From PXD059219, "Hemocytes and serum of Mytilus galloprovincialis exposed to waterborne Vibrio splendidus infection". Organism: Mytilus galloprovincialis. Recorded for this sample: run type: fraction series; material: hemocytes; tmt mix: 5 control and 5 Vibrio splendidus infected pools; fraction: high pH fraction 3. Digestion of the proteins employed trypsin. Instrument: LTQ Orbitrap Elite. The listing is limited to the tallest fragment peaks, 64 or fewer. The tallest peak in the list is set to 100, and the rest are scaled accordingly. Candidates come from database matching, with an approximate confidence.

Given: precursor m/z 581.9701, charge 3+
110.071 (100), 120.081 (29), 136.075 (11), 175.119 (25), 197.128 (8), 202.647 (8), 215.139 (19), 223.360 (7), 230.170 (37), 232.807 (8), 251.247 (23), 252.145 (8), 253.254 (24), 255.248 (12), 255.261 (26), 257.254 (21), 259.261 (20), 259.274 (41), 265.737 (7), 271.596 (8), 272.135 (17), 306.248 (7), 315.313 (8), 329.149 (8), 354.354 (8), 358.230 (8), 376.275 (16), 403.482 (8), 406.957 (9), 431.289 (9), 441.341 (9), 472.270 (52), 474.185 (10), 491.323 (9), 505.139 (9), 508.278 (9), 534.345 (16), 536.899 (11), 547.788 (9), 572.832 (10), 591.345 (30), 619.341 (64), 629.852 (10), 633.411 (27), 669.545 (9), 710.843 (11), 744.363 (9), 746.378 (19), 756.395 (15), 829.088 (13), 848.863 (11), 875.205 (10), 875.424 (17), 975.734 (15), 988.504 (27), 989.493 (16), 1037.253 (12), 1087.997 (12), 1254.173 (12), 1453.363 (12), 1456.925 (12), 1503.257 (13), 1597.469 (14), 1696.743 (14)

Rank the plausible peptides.
[TMT6plex]-QNFHIESEAGINR 0.99

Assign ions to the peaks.
immonium H = 110.071, immonium F = 120.081, y1 = 175.119, whole tag = 230.170, y2-NH3 = 272.135, b1 = 358.230, b2 = 472.270, a3 = 591.345, b3 = 619.341, y7 = 746.378, b4 = 756.395, y8 = 875.424, y9 = 988.504

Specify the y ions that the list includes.
y1, y7, y8 and y9.

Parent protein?
Ferritin (MGAL_10B047983, A0A8B6BFV8), residues 8 to 20.

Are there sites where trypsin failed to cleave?
Missed cleavages: none.

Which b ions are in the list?
b1, b2, b3 and b4.